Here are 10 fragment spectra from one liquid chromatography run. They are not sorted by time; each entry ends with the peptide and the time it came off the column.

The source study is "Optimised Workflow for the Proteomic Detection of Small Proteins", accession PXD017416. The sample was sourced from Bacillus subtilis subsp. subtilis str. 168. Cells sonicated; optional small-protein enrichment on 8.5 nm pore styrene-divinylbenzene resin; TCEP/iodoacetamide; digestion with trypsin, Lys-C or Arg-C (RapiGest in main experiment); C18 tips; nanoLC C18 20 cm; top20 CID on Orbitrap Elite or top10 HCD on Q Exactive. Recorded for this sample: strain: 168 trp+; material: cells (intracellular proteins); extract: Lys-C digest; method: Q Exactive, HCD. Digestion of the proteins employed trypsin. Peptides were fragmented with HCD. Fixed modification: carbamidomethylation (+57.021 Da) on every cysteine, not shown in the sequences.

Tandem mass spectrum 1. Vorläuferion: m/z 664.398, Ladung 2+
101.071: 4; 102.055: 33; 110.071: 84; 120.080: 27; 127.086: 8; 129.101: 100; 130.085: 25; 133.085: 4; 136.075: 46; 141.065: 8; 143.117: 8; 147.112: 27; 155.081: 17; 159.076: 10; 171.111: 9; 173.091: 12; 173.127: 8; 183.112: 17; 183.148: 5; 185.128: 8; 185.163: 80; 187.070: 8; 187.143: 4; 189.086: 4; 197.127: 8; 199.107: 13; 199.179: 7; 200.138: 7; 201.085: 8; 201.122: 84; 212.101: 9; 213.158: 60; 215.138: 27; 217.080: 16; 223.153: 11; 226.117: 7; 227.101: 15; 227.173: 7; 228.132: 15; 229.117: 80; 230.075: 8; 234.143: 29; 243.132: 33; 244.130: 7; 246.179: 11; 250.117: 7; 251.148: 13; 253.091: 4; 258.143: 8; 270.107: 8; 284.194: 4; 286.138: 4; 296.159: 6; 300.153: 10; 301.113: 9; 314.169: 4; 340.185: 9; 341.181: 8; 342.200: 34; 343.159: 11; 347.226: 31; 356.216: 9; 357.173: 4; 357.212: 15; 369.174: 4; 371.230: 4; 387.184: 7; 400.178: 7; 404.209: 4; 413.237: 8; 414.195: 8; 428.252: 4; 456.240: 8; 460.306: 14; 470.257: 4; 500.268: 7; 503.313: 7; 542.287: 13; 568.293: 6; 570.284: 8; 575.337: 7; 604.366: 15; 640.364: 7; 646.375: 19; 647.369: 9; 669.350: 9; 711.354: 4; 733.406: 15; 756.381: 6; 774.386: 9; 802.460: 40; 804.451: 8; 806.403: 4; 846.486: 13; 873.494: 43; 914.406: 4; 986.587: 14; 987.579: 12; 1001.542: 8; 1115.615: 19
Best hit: VLELAGVADILSK (secure, 99%)
Matched peaks:
102.06: imm E
129.10: y1-H2O
130.09: y1-NH3
147.11: y1
185.16: a2
213.16: b2
228.13: internal AGV
234.14: y2
286.14: internal VAD
296.16: internal ELA-H2O
300.15: internal ADI
314.17: internal ELA
342.20: b3
343.16: internal GVAD
347.23: y3
356.22: internal LEL
413.24: internal ADIL
428.25: y9-H2O++
460.31: y4
575.34: y5
646.38: y6
802.46: y8
873.49: y9
986.59: y10
1115.62: y11
RT: 127.9 min

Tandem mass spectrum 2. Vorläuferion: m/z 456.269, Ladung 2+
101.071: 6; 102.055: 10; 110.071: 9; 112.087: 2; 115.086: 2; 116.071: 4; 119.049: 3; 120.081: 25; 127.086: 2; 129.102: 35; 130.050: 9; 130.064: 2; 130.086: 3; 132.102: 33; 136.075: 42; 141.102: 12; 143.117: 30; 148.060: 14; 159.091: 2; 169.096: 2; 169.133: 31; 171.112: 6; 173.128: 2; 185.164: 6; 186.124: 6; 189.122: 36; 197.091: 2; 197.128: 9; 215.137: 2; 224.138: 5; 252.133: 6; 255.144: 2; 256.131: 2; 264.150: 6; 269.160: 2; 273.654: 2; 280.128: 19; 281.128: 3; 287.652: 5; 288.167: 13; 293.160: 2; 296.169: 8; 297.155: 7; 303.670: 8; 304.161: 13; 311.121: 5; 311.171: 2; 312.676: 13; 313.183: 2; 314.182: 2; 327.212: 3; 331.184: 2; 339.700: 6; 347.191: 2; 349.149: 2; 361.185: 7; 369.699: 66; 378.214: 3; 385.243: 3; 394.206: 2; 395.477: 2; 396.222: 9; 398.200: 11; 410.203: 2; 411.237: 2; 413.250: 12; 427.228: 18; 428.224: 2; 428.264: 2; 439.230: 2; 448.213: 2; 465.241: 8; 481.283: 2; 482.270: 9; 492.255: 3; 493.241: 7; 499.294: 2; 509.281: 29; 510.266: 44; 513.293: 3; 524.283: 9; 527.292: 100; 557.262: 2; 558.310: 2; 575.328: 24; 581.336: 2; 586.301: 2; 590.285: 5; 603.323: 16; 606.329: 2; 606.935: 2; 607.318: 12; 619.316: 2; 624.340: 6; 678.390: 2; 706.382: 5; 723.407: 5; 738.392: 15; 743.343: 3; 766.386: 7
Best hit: GQKVNPVGL (probable, 95%)
Matched peaks:
101.07: imm Q
132.10: y1
171.11: y2-H2O
189.12: y2
255.14: b5-H2O++
264.15: b5++
296.17: b3-H2O
297.16: b3-NH3
303.67: b6-H2O++
304.16: b6-NH3++
311.17: internal VNP
312.68: b6++
314.18: b3
385.24: y4
396.22: b4-NH3
413.25: b4
499.29: a5
509.28: b5-H2O
510.27: b5-NH3
527.29: b5
606.33: b6-H2O
607.32: b6-NH3
624.34: b6
706.38: b7-NH3
723.41: b7
RT: 42.6 min

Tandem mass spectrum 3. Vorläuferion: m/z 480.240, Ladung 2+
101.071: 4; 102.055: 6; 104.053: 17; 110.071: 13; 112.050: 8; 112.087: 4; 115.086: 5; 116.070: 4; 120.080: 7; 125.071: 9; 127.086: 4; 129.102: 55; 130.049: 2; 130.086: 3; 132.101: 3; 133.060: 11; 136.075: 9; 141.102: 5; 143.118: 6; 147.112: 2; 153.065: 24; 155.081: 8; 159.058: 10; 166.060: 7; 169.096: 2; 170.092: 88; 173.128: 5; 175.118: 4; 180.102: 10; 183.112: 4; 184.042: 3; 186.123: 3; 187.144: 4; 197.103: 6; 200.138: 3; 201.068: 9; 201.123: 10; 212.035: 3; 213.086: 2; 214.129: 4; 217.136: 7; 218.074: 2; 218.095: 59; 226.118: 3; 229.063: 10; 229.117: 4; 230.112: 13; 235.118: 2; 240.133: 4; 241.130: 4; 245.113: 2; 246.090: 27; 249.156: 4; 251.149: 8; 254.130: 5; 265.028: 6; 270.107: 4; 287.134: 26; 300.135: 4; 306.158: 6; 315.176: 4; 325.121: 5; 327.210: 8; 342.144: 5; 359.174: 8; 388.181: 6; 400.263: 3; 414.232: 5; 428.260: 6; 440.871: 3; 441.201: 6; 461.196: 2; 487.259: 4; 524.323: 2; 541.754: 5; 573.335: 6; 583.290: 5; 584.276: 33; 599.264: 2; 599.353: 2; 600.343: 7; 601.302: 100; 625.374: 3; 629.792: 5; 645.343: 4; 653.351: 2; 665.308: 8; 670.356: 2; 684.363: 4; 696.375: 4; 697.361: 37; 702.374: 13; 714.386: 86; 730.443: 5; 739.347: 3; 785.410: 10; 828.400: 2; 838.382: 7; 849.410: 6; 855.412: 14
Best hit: NMIGRTPGN (probable, 95%)
Matched peaks:
104.05: imm M
112.09: imm R-NH3
127.09: internal PG-CO
133.06: y1
155.08: internal PG
214.13: internal GR
218.10: a2
229.06: b2-NH3
246.09: b2
270.11: y3-NH3
287.13: y3
315.18: internal GRT
327.21: internal IGR
342.14: b3-NH3
359.17: b3
388.18: y4
428.26: internal IGRT
583.29: y6-H2O
584.28: y6-NH3
601.30: y6
696.38: y7-H2O
697.36: y7-NH3
714.39: y7
828.40: y8-NH3
RT: 32.8 min

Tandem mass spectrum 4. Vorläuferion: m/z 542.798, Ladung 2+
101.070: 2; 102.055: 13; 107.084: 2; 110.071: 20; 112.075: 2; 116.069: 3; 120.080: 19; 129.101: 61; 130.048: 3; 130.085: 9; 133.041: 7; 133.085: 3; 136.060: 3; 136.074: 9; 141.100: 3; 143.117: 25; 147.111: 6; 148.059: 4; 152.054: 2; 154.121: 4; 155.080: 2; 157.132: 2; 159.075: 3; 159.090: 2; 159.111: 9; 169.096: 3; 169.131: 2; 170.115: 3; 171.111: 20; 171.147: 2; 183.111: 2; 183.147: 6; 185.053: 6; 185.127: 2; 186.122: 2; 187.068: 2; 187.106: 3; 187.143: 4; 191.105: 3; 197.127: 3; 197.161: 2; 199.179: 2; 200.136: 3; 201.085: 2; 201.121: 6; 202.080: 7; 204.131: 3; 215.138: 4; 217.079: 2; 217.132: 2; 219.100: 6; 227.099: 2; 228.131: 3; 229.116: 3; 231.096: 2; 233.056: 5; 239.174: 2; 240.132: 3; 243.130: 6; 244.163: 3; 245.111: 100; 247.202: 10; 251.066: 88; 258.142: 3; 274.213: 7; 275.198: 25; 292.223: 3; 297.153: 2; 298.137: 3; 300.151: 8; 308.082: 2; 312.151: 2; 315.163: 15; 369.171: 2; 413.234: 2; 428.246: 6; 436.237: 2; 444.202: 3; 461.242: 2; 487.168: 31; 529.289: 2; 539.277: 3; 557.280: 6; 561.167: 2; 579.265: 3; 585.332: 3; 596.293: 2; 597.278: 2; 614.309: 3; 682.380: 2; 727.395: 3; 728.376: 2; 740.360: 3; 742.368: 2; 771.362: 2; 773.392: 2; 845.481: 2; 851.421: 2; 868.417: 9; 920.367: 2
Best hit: GIEISNLLPE (secure, 99%)
Matched peaks:
102.06: imm E
130.05: y1-H2O
143.12: a2
148.06: y1
171.11: b2
227.10: y2-H2O
245.11: y2
297.15: internal ISN-H2O
300.15: b3
315.16: internal ISN
413.23: b4
428.25: internal ISNL
444.20: internal EISN
596.29: b6-H2O
597.28: b6-NH3
614.31: b6
727.40: b7
RT: 127.4 min

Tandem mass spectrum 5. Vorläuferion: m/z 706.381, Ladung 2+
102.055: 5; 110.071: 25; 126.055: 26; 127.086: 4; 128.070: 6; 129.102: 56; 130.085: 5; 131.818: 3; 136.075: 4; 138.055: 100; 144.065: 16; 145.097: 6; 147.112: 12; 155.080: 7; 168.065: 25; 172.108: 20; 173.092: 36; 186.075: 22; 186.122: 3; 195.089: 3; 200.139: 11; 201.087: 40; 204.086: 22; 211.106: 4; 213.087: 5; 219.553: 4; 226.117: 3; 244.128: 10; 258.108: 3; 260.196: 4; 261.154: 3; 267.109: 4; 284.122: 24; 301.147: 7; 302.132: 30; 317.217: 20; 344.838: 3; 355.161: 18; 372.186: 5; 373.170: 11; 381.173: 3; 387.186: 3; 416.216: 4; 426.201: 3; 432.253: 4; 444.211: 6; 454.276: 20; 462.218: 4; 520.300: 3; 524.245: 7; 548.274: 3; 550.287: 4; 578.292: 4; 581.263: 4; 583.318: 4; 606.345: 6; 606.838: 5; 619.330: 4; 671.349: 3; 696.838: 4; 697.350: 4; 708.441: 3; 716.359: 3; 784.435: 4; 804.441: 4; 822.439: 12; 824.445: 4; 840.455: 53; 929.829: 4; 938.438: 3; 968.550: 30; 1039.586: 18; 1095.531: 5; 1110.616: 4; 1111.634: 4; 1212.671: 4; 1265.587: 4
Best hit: AETAAKGSIEHGLK (secure, 99%)
Matched peaks:
102.06: imm E
110.07: imm H
129.10: y1-H2O
130.09: y1-NH3
147.11: y1
173.09: a2
186.12: internal KG
195.09: internal HG
200.14: internal AK
201.09: b2
226.12: internal TAA-H2O
244.13: internal TAA
260.20: y2
267.11: internal EH
284.12: b3-H2O
302.13: b3
317.22: y3
355.16: b4-H2O
373.17: b4
387.19: internal GSIE
416.22: a5
426.20: b5-H2O
444.21: b5
454.28: y4
520.30: y10++
548.27: b11++
583.32: y5
606.35: y12++
716.36: b8
822.44: y8-H2O
840.46: y8
968.55: y9
1039.59: y10
1095.53: b11
1110.62: y11
RT: 20.7 min

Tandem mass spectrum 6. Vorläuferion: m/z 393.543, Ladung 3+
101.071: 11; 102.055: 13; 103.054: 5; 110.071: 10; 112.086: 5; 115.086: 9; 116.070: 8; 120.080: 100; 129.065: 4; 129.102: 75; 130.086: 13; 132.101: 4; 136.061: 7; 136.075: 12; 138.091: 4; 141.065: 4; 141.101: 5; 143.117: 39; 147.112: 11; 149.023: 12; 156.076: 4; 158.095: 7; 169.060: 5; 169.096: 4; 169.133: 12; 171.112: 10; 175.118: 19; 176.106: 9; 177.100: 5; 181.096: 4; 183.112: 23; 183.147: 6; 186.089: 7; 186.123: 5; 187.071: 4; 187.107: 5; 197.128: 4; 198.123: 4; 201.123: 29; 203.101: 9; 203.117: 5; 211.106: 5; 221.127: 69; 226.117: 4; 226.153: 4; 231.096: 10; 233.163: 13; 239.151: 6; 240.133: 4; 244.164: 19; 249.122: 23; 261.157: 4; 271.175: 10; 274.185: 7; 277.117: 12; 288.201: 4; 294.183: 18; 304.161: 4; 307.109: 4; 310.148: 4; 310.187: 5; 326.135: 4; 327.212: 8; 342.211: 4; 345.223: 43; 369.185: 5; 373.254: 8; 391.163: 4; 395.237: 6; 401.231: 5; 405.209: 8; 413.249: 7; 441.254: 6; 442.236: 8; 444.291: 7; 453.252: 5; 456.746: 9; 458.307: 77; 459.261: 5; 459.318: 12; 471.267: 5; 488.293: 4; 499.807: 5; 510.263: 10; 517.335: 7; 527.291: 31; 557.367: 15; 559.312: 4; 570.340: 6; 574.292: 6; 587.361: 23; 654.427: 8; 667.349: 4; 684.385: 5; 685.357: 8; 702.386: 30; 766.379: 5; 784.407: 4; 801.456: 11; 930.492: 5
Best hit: TFEVDVRANK (secure, 99%)
Matched peaks:
102.06: imm E
112.09: imm R-NH3
120.08: imm F
129.10: y1-H2O
130.09: y1-NH3
147.11: y1
221.13: a2
249.12: b2
261.16: y2
294.18: y5++
327.21: internal VRA
401.23: y7++
441.25: internal VRAN
442.24: internal DVRA
456.75: y8-H2O++
471.27: y4-NH3
488.29: y4
587.36: y5
685.36: y6-NH3
702.39: y6
801.46: y7
930.49: y8
RT: 51.3 min

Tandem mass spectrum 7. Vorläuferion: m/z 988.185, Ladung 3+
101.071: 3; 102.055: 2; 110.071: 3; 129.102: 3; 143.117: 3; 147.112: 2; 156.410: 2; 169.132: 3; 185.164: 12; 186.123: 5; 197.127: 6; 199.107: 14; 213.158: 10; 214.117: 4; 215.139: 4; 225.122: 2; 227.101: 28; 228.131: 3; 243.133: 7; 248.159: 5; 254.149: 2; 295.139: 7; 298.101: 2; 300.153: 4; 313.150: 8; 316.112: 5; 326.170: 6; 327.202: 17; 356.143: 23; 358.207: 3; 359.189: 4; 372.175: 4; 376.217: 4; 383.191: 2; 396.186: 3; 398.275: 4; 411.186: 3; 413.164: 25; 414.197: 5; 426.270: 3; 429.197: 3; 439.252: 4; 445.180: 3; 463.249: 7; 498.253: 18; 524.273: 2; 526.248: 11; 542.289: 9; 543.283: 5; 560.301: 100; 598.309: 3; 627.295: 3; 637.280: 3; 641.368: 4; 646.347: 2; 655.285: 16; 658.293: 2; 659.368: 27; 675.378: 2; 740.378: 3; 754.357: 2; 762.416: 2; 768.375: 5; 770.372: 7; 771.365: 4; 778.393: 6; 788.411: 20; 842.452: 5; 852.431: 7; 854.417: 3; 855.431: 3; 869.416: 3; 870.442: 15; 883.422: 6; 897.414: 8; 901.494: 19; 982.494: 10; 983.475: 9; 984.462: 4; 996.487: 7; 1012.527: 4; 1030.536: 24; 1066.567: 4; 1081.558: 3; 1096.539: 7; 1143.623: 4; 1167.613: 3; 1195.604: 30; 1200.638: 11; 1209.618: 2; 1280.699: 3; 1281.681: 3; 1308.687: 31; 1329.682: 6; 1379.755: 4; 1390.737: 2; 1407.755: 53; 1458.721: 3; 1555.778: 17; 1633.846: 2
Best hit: VLNVGYSHPVEIVPEEGIEIEVPSQTK (secure, 99%)
Matched peaks:
101.07: imm Q
102.06: imm E
110.07: imm H
129.10: y1-H2O
147.11: y1
169.13: internal PV-CO
185.16: a2
186.12: internal NV-CO
197.13: internal PV
199.11: internal PE-CO
213.16: b2
214.12: internal NV
215.14: internal EI-CO
225.12: internal EI-H2O
227.10: internal PE
228.13: internal LN
243.13: internal EI
248.16: y2
295.14: internal PSQ-H2O
298.10: internal EEG-H2O
300.15: internal EGI
313.15: internal PSQ
316.11: internal EEG
326.17: internal PVE
327.20: b3
356.14: internal PEE
358.21: y3-H2O
359.19: y3-NH3
372.18: internal EIE
376.22: y3
398.28: a4
413.16: internal PEEG
414.20: internal PSQT
426.27: b4
429.20: internal EEGI
439.25: internal PVEI
445.18: internal GYSH
463.25: y4
526.25: internal PEEGI
542.29: y5-H2O
560.30: y5
598.31: b11++
646.35: b6
659.37: y6
778.39: y14++
788.41: y7
842.45: a8
852.43: b8-H2O
870.44: b8
901.49: y8
1012.53: y9-H2O
1030.54: y9
1066.57: b10
1143.62: y10
1167.61: a11
1195.60: b11
1200.64: y11
1280.70: a12
1308.69: b12
1329.68: y12
1379.76: a13
1390.74: b13-NH3
1407.76: b13
1458.72: y13
1555.78: y14
1633.85: b15
RT: 111.9 min

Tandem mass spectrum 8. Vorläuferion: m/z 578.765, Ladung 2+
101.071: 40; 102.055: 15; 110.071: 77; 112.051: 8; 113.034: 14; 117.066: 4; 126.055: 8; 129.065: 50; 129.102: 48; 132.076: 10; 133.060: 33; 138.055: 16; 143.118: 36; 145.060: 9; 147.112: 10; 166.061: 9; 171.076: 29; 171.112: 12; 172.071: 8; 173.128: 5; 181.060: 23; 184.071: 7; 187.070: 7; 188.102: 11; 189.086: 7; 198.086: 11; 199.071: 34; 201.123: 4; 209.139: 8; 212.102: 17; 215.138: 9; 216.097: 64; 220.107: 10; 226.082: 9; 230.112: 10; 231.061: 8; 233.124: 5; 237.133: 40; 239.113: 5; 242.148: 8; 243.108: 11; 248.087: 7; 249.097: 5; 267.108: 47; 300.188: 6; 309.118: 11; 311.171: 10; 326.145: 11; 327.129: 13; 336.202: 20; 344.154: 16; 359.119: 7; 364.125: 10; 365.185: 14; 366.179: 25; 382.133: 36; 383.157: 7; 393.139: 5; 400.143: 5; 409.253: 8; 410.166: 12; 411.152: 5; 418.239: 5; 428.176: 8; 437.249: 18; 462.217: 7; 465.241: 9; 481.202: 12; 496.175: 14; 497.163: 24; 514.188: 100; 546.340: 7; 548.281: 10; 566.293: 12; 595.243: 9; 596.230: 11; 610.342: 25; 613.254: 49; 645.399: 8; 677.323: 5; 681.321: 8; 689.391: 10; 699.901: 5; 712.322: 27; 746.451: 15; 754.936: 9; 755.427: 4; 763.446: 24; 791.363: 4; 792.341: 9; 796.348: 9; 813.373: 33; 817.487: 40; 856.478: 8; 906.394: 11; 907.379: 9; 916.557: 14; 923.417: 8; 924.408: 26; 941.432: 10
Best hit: TNQTVVHEDN (secure, 99%)
Matched peaks:
101.07: imm Q
102.06: imm E
110.07: imm H
133.06: y1
188.10: a2
198.09: b2-H2O
199.07: b2-NH3
216.10: b2
231.06: y2-NH3
248.09: y2
300.19: internal TVV
326.15: b3-H2O
327.13: b3-NH3
336.20: internal VVH
344.15: b3
359.12: y3-H2O
364.13: internal HED-H2O
366.18: internal VHE
382.13: internal HED
428.18: b4-NH3
437.25: internal TVVH
462.22: y8-H2O++
465.24: internal VVHE
481.20: internal VHED
496.18: y4-H2O
497.16: y4-NH3
514.19: y4
595.24: y5-H2O
596.23: y5-NH3
613.25: y5
712.32: y6
796.35: y7-NH3
813.37: y7
923.42: y8-H2O
924.41: y8-NH3
941.43: y8
RT: 18.6 min

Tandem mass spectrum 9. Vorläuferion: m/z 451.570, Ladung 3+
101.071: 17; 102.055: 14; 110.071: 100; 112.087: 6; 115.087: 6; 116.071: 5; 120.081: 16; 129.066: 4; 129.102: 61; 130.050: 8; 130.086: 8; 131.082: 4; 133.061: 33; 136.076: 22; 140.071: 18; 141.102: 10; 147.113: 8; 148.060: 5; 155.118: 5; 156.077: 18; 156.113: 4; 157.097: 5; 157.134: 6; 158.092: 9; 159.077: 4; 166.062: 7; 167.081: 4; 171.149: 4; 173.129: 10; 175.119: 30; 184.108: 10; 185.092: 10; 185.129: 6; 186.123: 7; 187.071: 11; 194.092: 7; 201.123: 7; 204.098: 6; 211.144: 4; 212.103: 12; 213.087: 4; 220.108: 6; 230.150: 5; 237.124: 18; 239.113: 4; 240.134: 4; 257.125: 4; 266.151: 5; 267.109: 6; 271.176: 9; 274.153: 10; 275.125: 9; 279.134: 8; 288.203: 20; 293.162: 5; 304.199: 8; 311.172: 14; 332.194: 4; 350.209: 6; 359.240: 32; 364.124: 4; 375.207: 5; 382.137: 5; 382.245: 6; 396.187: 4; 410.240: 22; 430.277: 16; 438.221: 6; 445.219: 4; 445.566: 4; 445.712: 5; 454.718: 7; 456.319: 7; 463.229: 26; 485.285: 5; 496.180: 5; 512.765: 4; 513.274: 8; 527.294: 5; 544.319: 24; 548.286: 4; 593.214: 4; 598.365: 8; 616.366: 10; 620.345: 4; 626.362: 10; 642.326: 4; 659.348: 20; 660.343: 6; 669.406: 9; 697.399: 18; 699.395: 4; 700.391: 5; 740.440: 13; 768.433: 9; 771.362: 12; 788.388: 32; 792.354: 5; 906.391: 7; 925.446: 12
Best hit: QTVVHEDNAAIR (secure, 99%)
Matched peaks:
101.07: a1
102.06: imm E
110.07: imm H
112.09: imm R-NH3
157.13: internal AI-CO
158.09: y1-NH3
173.13: internal TV-CO
175.12: y1
185.13: internal AI
201.12: internal TV
212.10: b2-H2O
213.09: b2-NH3
239.11: internal HE-CO
257.13: internal NAA
267.11: internal HE
271.18: y2-NH3
274.15: b5-H2O++
288.20: y2
311.17: b3-H2O
359.24: y3
364.12: internal HED-H2O
382.14: internal HED
396.19: b7-H2O++
410.24: b4-H2O
430.28: y4
445.57: precursor-H2O+++
454.72: y8-NH3++
463.23: y8++
496.18: internal HEDN
512.77: y9++
527.29: y5-NH3
544.32: y5
548.29: b5-NH3
642.33: y6-NH3
659.35: y6
771.36: y7-NH3
788.39: y7
792.35: b7-NH3
906.39: b8-NH3
925.45: y8
RT: 29.5 min

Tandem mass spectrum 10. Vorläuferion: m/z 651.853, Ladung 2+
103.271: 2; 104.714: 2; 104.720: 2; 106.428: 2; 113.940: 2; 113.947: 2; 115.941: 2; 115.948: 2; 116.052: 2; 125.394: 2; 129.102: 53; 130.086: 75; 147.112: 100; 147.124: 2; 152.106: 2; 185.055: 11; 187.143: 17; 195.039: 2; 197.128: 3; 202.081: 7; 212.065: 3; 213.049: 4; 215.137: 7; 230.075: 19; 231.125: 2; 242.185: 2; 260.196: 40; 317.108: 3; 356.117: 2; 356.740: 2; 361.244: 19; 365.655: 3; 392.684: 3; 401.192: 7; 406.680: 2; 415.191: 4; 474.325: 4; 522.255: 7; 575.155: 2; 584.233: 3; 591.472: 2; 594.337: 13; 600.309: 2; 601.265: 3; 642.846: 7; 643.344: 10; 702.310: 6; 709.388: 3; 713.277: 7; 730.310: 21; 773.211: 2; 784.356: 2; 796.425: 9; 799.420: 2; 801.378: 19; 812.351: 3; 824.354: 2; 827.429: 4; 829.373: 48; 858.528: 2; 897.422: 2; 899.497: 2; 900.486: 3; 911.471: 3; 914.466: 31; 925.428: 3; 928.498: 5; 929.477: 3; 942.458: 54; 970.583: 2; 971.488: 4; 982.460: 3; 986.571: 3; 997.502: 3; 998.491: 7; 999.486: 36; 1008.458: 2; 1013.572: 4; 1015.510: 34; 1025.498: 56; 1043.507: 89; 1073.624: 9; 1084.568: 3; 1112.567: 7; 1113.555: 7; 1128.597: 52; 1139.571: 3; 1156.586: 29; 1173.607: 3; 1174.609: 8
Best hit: DNSGAREVLTIK (secure, 99%)
Matched peaks:
129.10: y1-H2O
130.09: y1-NH3
147.11: y1
187.14: internal LT-CO
197.13: internal LT-H2O
202.08: a2
212.07: b2-H2O
213.05: b2-NH3
215.14: internal LT
230.08: b2
242.19: y2-H2O
260.20: y2
317.11: b3
356.12: b4-H2O
361.24: y3
365.66: b7++
406.68: b8-NH3++
415.19: b8++
474.33: y4
522.26: b10++
584.23: b6-NH3
594.34: y11++
601.27: b6
642.85: precursor-H2O++
643.34: precursor-NH3++
702.31: a7
713.28: b7-NH3
730.31: b7
801.38: a8
812.35: b8-NH3
829.37: b8
858.53: y7
914.47: a9
925.43: b9-NH3
942.46: b9
1015.51: a10
1025.50: b10-H2O
1043.51: b10
1073.62: y10
1128.60: a11
1139.57: b11-NH3
1156.59: b11
RT: 54.3 min